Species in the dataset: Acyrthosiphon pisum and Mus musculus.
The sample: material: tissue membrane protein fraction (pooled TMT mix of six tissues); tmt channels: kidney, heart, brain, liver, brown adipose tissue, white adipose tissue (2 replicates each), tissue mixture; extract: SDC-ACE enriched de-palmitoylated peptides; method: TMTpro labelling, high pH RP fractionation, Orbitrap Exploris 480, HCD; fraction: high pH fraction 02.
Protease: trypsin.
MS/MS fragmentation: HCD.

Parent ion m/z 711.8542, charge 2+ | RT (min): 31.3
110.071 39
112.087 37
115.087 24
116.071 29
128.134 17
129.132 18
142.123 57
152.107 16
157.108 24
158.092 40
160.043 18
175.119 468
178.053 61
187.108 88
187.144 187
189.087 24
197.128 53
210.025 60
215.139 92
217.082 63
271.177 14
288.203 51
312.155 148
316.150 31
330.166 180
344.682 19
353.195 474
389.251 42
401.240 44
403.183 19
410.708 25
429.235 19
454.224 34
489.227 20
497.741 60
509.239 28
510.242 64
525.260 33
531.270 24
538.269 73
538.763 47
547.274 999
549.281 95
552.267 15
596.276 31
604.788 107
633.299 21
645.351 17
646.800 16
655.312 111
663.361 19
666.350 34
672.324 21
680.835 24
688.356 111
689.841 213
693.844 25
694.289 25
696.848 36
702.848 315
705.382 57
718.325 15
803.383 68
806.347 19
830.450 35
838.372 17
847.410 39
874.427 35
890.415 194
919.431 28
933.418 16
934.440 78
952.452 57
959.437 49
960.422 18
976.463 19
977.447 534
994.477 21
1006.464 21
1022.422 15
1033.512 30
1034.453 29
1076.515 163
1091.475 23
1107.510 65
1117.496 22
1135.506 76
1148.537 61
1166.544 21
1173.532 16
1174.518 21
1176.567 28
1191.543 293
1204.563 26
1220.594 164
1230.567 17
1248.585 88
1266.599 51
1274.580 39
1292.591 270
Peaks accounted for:
175.12: y1 +R
288.20: y2 +I
389.25: y3 +T
549.28: y4 +C[+57.0215]
705.38: y5 +R
410.71: y6++ +D
454.22: y7++ +S
994.48: y8 +S
497.74: y8++
547.27: y9++ +V
604.79: y10++ +D
655.31: y11++ +T
215.14: b2 +IT
330.17: b3 +D
429.24: b4 +V
718.33: b7 +SSD
874.43: b8 +R
1034.45: b9 +C[+57.0215]
1135.51: b10 +T
1248.59: b11 +I
157.11: y1-H2O
158.09: y1-NH3
271.18: y2-NH3
531.27: y4-H2O
688.36: y5-NH3
803.38: y6-NH3
890.42: y7-NH3
976.46: y8-H2O
977.45: y8-NH3
489.23: y8-NH3++
1076.52: y9-NH3
538.27: y9-H2O++
538.76: y9-NH3++
1191.54: y10-NH3
596.28: y10-NH3++
1292.59: y11-NH3
646.80: y11-NH3++
197.13: b2-H2O
312.16: b3-H2O
1117.50: b10-H2O
187.14: a2
401.24: a4
1006.46: a9
1107.51: a10
1220.59: a11
702.85: prec-H2O++
187.11: int VS
189.09: int TD-CO
217.08: int TD
316.15: int TDV
403.18: int TDVS
112.09: imm R-NH3
Proposed sequence: ITDVSSDRC[+57.0215]TIR (confidence 99%)
Modifications: carbamidomethylation on C9
Elemental formula: C56H99N19O22S
Theoretical neutral mass: 1421.6933 Da
Precursor error: +0.4 ppm
Cleavages seen: 11 of 11
Measured neutral mass: 1421.694 Da
Order not shown by the fragments: none